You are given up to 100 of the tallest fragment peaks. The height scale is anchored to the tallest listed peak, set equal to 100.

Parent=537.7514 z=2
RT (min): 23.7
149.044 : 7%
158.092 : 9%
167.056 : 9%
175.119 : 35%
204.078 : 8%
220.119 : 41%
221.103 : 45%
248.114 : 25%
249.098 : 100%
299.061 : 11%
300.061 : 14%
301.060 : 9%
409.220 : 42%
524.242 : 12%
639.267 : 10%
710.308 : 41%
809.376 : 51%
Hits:
- QHVADDYAR: confident
Modified residues: none
Calculated monoisotopic mass: 1073.4890 Da
Mass error: -0.7 ppm
Bonds covered: 6 of 8
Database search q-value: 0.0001
Protein match: Alpha-mannosidase (MAN2B1, A0A3Q2L4I6)
Observed mass: 1073.488 Da
Order not fixed by the main ion series: Q1-H2, Y7-A8
Marked peaks:
* 175.12 = y1 +R
* 409.22 = y3 +YA
* 524.24 = y4 +D
* 639.27 = y5 +D
* 710.31 = y6 +A
* 809.38 = y7 +V
* 158.09 = y1-NH3
* 248.11 = b2-H2O
* 249.10 = b2-NH3

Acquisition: Sample from Equus caballus. The proteins had been digested by trypsin. Ion dissociation was performed by HCD.